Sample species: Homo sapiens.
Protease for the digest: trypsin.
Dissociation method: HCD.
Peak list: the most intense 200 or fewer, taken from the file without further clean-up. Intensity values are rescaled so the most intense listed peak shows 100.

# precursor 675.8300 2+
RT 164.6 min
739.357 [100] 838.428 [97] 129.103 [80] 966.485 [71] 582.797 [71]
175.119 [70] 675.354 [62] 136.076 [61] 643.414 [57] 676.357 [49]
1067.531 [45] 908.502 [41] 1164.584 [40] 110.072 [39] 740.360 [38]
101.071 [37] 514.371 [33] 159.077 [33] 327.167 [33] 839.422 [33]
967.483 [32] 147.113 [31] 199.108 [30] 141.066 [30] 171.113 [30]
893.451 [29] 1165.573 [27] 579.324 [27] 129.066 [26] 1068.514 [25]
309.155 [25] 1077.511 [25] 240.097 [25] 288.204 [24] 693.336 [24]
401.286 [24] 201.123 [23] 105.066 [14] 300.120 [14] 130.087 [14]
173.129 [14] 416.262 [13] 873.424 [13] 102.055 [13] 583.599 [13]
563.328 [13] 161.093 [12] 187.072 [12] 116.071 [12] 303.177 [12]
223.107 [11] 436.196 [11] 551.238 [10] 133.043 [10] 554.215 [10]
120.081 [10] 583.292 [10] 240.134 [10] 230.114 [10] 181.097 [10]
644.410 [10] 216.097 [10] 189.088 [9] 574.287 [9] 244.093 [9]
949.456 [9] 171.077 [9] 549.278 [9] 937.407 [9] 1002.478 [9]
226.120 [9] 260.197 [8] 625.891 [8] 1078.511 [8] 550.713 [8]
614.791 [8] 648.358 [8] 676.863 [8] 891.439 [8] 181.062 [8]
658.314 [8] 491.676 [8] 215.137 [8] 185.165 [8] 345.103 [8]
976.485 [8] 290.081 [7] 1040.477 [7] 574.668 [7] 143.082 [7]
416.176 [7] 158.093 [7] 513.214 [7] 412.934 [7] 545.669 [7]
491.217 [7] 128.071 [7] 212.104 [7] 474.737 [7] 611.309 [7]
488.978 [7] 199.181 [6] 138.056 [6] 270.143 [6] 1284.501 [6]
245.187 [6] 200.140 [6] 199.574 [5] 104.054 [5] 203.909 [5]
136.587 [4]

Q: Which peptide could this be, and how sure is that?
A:
1. GEPTQVC[+57.0215]YLQR: confident, 99%

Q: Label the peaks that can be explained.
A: immonium Q at 101.071, immonium E at 102.055, immonium C(cam) at 133.043, immonium Y at 136.076, y1-NH3 at 158.093, a2 at 159.077, y1 at 175.119, b2 at 187.072, y2 at 303.177, int(PTQ-H2O) at 309.155, int(PTQ) at 327.167, y3 at 416.262, y9-NH3++ at 574.287, y4 at 579.324, y9++ at 582.797, y5 at 739.357, y5 isotope at 740.360, y6 at 838.428, y7-NH3 at 949.456, y7 at 966.485, y7 isotope at 967.483, y8 at 1067.531, y9 at 1164.584

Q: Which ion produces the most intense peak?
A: m/z 739.357: y5, the last 5 residues (CYLQR), charge 1+.

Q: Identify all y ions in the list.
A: y1, y2, y3, y4, y5, y6, y7, y8 and y9.

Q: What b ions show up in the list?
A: b2.